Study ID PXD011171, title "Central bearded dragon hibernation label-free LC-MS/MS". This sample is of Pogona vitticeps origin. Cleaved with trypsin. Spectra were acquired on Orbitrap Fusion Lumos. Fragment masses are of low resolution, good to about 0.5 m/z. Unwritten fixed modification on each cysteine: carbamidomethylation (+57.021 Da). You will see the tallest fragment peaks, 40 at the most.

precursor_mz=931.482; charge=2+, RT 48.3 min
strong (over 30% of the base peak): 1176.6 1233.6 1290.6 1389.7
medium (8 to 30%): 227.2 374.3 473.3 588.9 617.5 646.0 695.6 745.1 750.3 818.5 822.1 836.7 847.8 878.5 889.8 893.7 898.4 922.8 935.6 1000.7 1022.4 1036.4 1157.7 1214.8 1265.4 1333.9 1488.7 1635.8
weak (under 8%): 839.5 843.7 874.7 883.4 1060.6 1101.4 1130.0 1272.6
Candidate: IIFVVGGPGSGKGTQCER (prob. 0.99)
PTMs: only the fixed ones
Chemical formula: C80H132N24O25S
Monoisotopic mass: 1860.9516 Da
Explained intensity: 71%
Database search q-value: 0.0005
From protein: Adenylate kinase isoenzyme 1 (AK1, A0A6J0TPN0)
Location: 11-28
Fragment annotation:
| m/z | ion |
|---|---|
| 227.2 | b_2 |
| 374.3 | b_3 |
| 473.3 | b_4 |
| 588.9 | y_11 2+ |
| 617.5 | y_12 2+ |
| 646.0 | y_13 2+ |
| 695.6 | y_14 2+ |
| 745.1 | y_15 2+ |
| 750.3 | y_6 |
| 818.5 | y_16 2+ |
| 878.5 | y_7 |
| 922.8 | prec-H2O 2+ |
| 935.6 | y_8 |
| 1022.4 | y_9 |
| 1176.6 | y_11 |
| 1233.6 | y_12 |
| 1272.6 | y_13-H2O |
| 1290.6 | y_13 |
| 1389.7 | y_14 |
| 1488.7 | y_15 |
| 1635.8 | y_16 |